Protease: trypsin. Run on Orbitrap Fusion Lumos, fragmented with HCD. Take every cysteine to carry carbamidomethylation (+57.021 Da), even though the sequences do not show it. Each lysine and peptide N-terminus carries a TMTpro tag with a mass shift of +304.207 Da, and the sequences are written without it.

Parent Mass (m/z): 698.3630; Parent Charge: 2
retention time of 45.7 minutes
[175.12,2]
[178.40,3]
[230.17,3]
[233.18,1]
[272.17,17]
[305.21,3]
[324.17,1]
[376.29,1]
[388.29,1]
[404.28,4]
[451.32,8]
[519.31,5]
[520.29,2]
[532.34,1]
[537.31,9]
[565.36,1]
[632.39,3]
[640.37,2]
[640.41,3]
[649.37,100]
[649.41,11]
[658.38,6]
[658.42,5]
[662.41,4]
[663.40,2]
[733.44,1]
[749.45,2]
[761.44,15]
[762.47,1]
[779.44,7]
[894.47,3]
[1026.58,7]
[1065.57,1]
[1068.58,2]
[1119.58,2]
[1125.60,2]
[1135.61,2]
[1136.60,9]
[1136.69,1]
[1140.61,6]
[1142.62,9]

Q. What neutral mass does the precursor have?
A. The expression (m/z − 1.00728) × 2 evaluates to 1394.711 Da.

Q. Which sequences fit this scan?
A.
1. VDLEPVS[Phospho]PR - near certain

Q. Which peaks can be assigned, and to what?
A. 175.12 is y1, 272.17 is y2, 305.21 is whole tag, 376.29 is a1, 404.28 is b1, 519.31 is b2, 537.31 is y5-98, 632.39 is b3, 649.37 is parent-98^2+, 733.44 is a4, 761.44 is b4, 779.44 is y7-98, 894.47 is y8-98, 1026.58 is b7-98

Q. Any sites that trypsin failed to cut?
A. There are none.

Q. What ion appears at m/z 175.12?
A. m/z 175.12 is assigned as y1, that is, the last residue (R), charge 1+.